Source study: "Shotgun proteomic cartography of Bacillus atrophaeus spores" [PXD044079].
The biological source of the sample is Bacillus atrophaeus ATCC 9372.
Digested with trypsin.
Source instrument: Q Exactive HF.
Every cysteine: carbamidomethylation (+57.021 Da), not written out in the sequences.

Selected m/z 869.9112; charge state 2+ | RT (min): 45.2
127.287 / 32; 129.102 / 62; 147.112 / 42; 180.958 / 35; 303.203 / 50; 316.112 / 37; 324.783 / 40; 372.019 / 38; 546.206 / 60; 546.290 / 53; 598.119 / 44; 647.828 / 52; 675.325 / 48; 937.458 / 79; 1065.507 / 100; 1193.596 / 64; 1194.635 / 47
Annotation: y1 = 147.112 | y3 = 303.203 | y5 = 546.290 | y6 = 675.325 | y8 = 937.458 | y9 = 1065.507 | y10 = 1193.596 | y11++ = 647.828 | b3 = 316.112 | b5 = 546.206 | y1-H2O = 129.102
Suggested sequence: DAEETKQYVENEGVK [very strong]
Modified residues: none
Calculated mass: 1737.8057 Da
Mass error: +1.2 ppm
Intensity explained: 73%
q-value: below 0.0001
Measured neutral mass: 1737.808 Da
Residues whose order the peaks leave open: D1-E3, Y8-V9, N11-E12, G13-V14